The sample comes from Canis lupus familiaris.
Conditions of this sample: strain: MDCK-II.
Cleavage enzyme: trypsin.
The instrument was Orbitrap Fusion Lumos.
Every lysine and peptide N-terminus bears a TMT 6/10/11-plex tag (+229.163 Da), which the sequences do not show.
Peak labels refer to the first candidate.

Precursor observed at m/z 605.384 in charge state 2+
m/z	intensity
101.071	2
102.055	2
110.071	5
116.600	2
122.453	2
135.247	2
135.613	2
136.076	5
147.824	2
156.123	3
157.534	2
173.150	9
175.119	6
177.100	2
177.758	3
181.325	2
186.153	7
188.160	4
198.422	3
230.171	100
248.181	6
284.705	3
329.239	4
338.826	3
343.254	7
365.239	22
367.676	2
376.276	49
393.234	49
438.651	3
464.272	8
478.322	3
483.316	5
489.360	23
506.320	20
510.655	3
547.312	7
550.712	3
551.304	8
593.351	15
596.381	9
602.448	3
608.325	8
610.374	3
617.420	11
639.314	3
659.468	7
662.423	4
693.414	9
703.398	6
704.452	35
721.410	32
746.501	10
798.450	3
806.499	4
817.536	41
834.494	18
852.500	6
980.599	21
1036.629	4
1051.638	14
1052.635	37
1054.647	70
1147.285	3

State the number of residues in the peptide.
It contains 7 residues.

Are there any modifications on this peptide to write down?
No, none to report.

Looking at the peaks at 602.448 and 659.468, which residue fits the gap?
The residue matching the gap of 57.020 is glycine (G), residue mass 57.021.

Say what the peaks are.
m/z 230.171: intact tag
m/z 376.276: y1+
m/z 393.234: b1+
m/z 817.536: y6+
m/z 721.410: b5+
m/z 489.360: y2+
m/z 365.239: a1+
m/z 834.494: b6+
m/z 746.501: y5+
m/z 596.381: precursor-H2O++
m/z 693.414: a5+
m/z 464.272: b2+
m/z 608.325: b4+
m/z 551.304: b3+
m/z 659.468: y4+
m/z 703.398: b5-H2O+
m/z 136.076: immonium Y
m/z 806.499: a6+
m/z 602.448: y3+

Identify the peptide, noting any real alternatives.
1. YASGLLK - 99%